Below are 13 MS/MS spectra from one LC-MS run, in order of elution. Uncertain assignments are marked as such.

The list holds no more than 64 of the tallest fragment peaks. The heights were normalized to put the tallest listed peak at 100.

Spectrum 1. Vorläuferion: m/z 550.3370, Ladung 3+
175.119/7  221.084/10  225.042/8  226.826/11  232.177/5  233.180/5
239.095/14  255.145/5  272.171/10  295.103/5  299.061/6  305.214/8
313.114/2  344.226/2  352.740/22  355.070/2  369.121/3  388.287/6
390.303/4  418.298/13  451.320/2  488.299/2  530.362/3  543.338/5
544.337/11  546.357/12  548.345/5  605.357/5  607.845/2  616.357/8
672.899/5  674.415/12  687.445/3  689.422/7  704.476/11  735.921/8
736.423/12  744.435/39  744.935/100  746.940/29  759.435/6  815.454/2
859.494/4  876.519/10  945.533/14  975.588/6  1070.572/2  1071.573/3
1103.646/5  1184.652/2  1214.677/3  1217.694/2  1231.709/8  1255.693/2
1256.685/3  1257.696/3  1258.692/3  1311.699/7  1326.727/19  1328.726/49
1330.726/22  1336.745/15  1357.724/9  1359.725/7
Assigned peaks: y3++ 352.74 | b6 945.53 | b1 418.30 | b3 674.42 | b2 546.36 | y3 704.48 | prec-H2O+++ 544.34 | y5 876.52 | y2 272.17 | y8++ 616.36 | y8 1231.71 | whole tag 305.21 | b7++ 689.42 | y1 175.12 | y6 975.59 | y7 1103.65 | y2-NH3 255.15 | internal GDK(+304.21) 605.36 | a1 390.30 | y5-NH3 859.49 | y3-NH3 687.45 | y8-NH3 1214.68 | y8-NH3++ 607.85 | y3-NH3++ 344.23 | y6++ 488.30
Candidate: (+304.21)-LQQVGDK(+304.21)PR, probability 99%
Bond coverage: 7 of 8; Precursor neutral mass: 1647.989 Da

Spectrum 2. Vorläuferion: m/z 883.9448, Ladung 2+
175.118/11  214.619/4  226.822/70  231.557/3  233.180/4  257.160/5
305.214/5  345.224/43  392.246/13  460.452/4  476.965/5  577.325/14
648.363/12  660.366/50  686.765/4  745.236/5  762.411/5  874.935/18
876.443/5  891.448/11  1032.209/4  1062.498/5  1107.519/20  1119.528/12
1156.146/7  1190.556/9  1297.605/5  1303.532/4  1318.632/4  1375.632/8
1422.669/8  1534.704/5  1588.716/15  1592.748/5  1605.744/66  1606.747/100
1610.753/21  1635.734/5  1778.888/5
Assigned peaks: y6 660.37 | y3 345.22 | b10 1107.52 | prec-H2O++ 874.94 | b4 577.33 | b1 392.25 | b5 648.36 | y11 1119.53 | b8 891.45 | y1 175.12 | y12 1190.56 | b13 1422.67 | y15 1375.63 | whole tag 305.21 | y8 876.44 | y10 1062.50 | y2-NH3 257.16 | b7 762.41 | b15 1592.75 | y14 1318.63
Candidate: (+304.21)-SGGAAGGETDLSDAVR, probability 99%
Bond coverage: 10 of 15; Precursor neutral mass: 1765.875 Da; Peptide ends: one end was not made by the enzyme

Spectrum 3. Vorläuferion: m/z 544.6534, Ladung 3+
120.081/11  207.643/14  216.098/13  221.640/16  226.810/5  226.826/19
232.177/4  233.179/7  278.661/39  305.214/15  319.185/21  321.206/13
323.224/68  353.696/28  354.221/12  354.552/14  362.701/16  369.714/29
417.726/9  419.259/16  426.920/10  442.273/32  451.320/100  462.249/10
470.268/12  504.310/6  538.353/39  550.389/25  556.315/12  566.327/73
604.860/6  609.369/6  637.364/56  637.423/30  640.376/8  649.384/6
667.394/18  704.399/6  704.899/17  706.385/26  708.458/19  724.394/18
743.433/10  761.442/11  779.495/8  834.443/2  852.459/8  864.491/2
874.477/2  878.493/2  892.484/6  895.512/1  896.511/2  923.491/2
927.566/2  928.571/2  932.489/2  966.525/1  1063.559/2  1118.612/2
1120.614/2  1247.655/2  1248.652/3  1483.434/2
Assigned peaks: y1 451.32 | b3 566.33 | b4 637.36 | y3 637.42 | b5-H2O 706.39 | y2 550.39 | y4 708.46 | b5 724.39 | b2 419.26 | whole tag 305.21 | internal SQ 216.10 | imm. F 120.08 | y5 779.50 | b6 852.46 | a4 609.37 | b9-H2O 1063.56 | b7 923.49 | b6-H2O 834.44
Candidate: (+304.21)-GGFASQAASVK(+304.21) selected as M+1, probability 99%
Bond coverage: 9 of 10; Taxon: Bdellovibrio bacteriovorus; Precursor neutral mass: 1630.938 Da (M+1 peak)

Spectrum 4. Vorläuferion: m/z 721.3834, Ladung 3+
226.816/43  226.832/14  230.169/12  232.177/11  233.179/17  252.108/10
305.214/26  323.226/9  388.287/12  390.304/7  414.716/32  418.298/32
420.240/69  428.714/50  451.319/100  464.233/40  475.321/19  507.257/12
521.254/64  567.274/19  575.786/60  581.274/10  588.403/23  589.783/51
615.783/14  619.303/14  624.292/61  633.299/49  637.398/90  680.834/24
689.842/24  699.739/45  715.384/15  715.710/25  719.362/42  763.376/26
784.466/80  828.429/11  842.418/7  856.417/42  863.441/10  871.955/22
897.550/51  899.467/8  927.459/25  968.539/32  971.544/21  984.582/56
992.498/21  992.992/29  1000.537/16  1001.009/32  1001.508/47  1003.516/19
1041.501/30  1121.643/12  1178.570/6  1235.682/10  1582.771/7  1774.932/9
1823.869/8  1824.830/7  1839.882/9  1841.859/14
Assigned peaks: y1 451.32 | y2 637.40 | y3 784.47 | b1 420.24 | b8++ 521.25 | b10-H2O++ 624.29 | y5 984.58 | b9++ 589.78 | y4 897.55 | b6++ 428.71 | b10++ 633.30 | b6 856.42 | b5 719.36 | b7++ 464.23 | b8 1041.50 | b12++ 763.38 | whole tag 305.21 | prec-NH3+++ 715.71 | b7 927.46 | b11-H2O++ 680.83 | b11++ 689.84 | y13++ 871.96 | prec-H2O+++ 715.38 | y6 1121.64 | a6 828.43 | y7 1235.68 | b9-NH3++ 581.27 | y13-NH3++ 863.44 | internal NH 252.11 | a7 899.47 | b9 1178.57
Candidate: (+304.21)-N(+0.98)NAGGHANHSLFWK(+304.21), probability 99%
Bond coverage: 10 of 13; Precursor neutral mass: 2161.128 Da

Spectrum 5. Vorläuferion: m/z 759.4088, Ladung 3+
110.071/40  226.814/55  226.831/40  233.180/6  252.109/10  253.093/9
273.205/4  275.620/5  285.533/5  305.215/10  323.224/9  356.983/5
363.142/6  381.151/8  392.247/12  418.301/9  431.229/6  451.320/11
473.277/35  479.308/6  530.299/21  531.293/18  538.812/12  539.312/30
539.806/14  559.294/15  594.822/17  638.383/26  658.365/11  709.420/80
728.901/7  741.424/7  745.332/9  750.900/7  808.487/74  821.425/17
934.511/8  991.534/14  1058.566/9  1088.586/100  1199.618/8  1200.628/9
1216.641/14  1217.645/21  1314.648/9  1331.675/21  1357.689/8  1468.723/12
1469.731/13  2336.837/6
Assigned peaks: y10 1088.59 | b4 709.42 | b5 808.49 | imm. H 110.07 | b6++ 473.28 | b2 539.31 | b3 638.38 | y12 1331.68 | b7++ 530.30 | b8++ 594.82 | y7 821.43 | y5 559.29 | y9 991.53 | y13 isotope 1469.73 | y13 1468.72 | b1 392.25 | y6 658.37 | whole tag 305.22 | internal HN 252.11 | y12-NH3 1314.65 | internal HNQ(+0.98) 381.15 | y8 934.51 | internal PGLY 431.23
Candidate: (+304.21)-SFVAVHNQ(+0.98)PGLYVGQQAR, probability 80%; alternatively (+304.21)-SFVAVHN(+0.98)QPGLYVGQQAR, probability 15%
The peaks do not settle the modification site.
Precursor neutral mass: 2275.205 Da

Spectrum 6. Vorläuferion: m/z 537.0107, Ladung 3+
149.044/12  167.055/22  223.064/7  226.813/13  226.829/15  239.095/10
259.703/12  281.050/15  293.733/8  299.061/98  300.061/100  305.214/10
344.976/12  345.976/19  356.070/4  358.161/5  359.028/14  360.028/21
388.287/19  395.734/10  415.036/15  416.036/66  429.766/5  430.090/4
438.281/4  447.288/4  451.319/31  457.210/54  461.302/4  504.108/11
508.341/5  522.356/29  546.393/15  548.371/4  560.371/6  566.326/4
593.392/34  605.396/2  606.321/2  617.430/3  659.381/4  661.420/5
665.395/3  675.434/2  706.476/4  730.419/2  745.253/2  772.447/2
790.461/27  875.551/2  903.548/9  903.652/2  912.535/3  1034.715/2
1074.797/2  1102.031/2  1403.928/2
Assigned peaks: y3 593.39 | y1 451.32 | y2 522.36 | b4 790.46 | b2 546.39 | b4++ 395.73 | whole tag 305.21 | b5 903.55 | internal LED 358.16 | y4 706.48 | b4-H2O 772.45 | b3 675.43 | a5 875.55
Candidate: K(+304.21)LEDLLAAK(+304.21), probability 95%
Bond coverage: 7 of 8; Precursor neutral mass: 1608.010 Da

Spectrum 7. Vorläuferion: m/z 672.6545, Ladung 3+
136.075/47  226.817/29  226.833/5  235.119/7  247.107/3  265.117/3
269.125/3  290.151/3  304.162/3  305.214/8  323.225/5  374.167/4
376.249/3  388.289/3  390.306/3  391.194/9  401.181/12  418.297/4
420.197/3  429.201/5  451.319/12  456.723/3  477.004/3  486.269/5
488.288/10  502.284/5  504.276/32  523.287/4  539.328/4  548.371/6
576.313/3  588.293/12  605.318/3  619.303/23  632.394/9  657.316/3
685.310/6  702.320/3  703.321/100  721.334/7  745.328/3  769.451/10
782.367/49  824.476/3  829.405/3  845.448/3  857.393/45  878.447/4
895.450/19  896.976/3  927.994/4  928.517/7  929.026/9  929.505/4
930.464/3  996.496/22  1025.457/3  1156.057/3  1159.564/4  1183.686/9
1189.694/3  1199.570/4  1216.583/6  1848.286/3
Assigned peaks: b4 703.32 | y6 782.37 | imm. Y 136.08 | b6 857.39 | y4 504.28 | y5 619.30 | y8 996.50 | y7 895.45 | b3 588.29 | y3 391.19 | whole tag 305.21 | y10 1216.58 | b4-H2O 685.31 | y4-H2O 486.27 | y3-NH3 374.17 | y9 1159.56 | internal YT 265.12 | a6 829.41 | y11++ 657.32 | y2 304.16 | internal YT-H2O 247.11
Candidate: (+304.21)-D(-18.01)GEDPGYTLYDLSER, probability 60%; alternatively (+304.21)-DGE(-18.01)DPGYTLYDLSER, probability 25%
The peaks do not settle the modification site.
Precursor neutral mass: 2014.942 Da

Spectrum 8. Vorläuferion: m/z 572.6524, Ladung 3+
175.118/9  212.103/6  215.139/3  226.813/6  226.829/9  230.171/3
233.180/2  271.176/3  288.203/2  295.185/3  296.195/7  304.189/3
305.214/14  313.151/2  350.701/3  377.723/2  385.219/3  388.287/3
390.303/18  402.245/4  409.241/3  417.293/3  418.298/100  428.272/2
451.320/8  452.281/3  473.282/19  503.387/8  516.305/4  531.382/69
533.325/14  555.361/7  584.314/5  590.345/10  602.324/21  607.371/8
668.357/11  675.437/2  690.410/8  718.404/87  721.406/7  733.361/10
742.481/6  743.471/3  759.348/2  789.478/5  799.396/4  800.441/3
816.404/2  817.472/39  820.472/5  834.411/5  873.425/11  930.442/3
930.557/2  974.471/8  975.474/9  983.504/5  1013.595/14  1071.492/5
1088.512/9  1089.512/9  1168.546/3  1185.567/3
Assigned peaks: b1 418.30 | b2 531.38 | y5 602.32 | y4 473.28 | a1 390.30 | whole tag 305.21 | y8-H2O 873.43 | y6 733.36 | y10 isotope 1089.51 | y1 175.12 | y9 isotope 975.47 | y10 1088.51 | y9 974.47 | a2 503.39 | internal PN 212.10 | b4 742.48 | y7 834.41 | y10-NH3 1071.49 | y5-H2O 584.31 | y3 402.25 | y11-NH3 1168.55 | y11 1185.57 | y2-NH3 271.18 | y3-NH3 385.22 | y2 288.20 | y7-H2O 816.40
Candidate: (+304.21)-LIPNT(-18.01)GTMEANLR, probability 65%; alternatively (+304.21)-LIPNTGT(-18.01)MEANLR, probability 20%
The peaks do not settle the modification site.
Taxon: Bdellovibrio bacteriovorus; Precursor neutral mass: 1714.935 Da

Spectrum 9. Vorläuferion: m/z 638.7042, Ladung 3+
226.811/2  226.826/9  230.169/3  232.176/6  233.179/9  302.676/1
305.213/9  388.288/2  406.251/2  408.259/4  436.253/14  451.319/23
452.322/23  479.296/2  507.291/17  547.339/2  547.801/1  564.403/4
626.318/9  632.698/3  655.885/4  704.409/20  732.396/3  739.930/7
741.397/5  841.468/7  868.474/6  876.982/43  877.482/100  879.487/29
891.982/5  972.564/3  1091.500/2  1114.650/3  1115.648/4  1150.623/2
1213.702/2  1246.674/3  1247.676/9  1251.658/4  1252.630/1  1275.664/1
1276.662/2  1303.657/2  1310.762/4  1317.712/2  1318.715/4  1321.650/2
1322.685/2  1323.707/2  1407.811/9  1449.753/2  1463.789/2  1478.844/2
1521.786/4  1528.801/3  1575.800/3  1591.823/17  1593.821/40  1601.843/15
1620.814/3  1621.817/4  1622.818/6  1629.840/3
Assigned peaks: y1 451.32 | y10++ 704.41 | b2 507.29 | b1 436.25 | y10 1407.81 | whole tag 305.21 | y11++ 739.93 | y9++ 655.89 | y9 1310.76 | y2 564.40 | a1 408.26 | y6 972.56 | prec-H2O+++ 632.70 | a2 479.30 | y11 1478.84 | b11 1463.79 | y8 1213.70
Candidate: (+304.21)-MAPPQISAEVLK(+304.21) with a sodium ion in place of a proton (+21.982 Da); the site is not settled, probability 90%
Precursor neutral mass: 1913.091 Da

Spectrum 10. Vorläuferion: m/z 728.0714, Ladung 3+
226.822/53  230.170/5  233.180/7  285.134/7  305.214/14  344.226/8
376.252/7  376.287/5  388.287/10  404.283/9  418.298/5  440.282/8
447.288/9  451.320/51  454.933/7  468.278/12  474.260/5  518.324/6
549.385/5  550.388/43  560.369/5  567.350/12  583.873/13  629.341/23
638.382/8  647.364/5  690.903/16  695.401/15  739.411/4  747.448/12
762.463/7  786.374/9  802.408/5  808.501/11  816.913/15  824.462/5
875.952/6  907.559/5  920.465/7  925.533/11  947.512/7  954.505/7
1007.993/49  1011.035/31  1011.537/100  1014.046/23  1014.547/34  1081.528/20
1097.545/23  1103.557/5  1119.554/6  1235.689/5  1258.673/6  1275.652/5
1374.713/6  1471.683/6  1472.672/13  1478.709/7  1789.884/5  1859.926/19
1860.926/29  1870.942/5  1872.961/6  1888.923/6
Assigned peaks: nothing assigned
Candidate: not identified
Precursor neutral mass: 2181.192 Da

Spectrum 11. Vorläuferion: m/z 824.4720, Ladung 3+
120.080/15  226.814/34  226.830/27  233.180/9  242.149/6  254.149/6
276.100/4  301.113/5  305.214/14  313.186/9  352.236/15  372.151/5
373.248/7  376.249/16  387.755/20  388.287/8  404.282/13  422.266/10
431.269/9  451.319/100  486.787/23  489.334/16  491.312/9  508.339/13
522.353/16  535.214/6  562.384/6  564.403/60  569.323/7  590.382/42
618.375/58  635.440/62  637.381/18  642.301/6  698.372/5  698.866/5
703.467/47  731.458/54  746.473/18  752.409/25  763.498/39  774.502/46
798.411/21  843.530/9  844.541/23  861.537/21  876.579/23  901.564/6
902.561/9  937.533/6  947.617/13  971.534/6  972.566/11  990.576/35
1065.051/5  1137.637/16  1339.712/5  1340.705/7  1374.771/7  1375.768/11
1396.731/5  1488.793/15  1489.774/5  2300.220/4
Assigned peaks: y1 451.32 | y3 635.44 | y2 564.40 | b4 703.47 | b5 774.50 | b3 590.38 | y4 763.50 | b7 990.58 | y5 876.58 | b6 861.54 | y4-NH3 746.47 | b8 1137.64 | imm. F 120.08 | whole tag 305.21 | b1 404.28 | y6 947.62 | b7-H2O 972.57 | internal QAL 313.19 | b6-H2O 843.53 | b2 491.31 | b10 isotope 1340.71 | internal LQ 242.15 | a3 562.38 | internal DGQA 372.15 | internal DGQ 301.11 | b10 1339.71 | b11 1396.73
Candidate: (+304.21)-VSVLASEFSDGQALQALK(+304.21), probability 99%
Bond coverage: 16 of 17; Precursor neutral mass: 2470.394 Da; Peptide ends: one end was not made by the enzyme

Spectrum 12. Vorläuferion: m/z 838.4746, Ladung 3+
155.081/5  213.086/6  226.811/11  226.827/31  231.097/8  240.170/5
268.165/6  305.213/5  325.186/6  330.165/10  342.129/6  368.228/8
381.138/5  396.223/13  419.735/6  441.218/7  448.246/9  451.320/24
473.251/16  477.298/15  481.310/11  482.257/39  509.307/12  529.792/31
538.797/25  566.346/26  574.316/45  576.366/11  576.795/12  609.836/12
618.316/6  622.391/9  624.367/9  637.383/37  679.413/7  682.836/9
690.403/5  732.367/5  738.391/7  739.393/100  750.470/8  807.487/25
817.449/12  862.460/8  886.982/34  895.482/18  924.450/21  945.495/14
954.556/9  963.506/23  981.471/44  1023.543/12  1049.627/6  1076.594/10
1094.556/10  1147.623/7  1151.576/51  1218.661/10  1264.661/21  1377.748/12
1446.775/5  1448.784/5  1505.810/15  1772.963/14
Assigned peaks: y3 637.38 | y2 566.35 | y5 807.49 | y1 451.32 | b8 963.51 | b8-H2O 945.50 | b3 576.37 | b9 1076.59 | b11 1218.66 | internal DTL 330.17 | y6 954.56 | b7 862.46 | y4 750.47 | b10 1147.62 | y7-H2O 1049.63 | b13 1446.78 | whole tag 305.21 | b5 690.40
Candidate: (+304.21)-SIAGGGDTLAAIDLFGIADK(+304.21), probability 99%
Bond coverage: 14 of 19; Precursor neutral mass: 2512.402 Da; Peptide ends: one end was not made by the enzyme

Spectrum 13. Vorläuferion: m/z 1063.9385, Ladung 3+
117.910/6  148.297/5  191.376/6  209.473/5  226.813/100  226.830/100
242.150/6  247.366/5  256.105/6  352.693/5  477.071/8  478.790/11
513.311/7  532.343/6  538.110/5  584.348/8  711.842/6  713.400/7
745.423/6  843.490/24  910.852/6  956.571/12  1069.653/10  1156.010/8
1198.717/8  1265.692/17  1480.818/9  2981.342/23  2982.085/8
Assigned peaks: b6 843.49 | y12 1265.69 | b7 956.57 | b8 1069.65 | y6 584.35 | y5 513.31 | y7 713.40 | internal AGI 242.15 | b3 532.34
Candidate: (+304.21)-GLGPVDLLQLQNGVTLPLQDVEAPAGIR selected as M+2, probability 80%; alternatively (+304.21)-GLGPVDLLQLQN(+0.98)GVTLPLQDVEAPAGIR selected as M+1, probability 10%
A deamidated peptide is hard to tell from a heavier isotope of the unmodified one.
Taxon: Bdellovibrio bacteriovorus; Precursor neutral mass: 3188.794 Da (M+2 peak)

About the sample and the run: Cleaved with trypsin. Acquisition instrument: Orbitrap Fusion Lumos.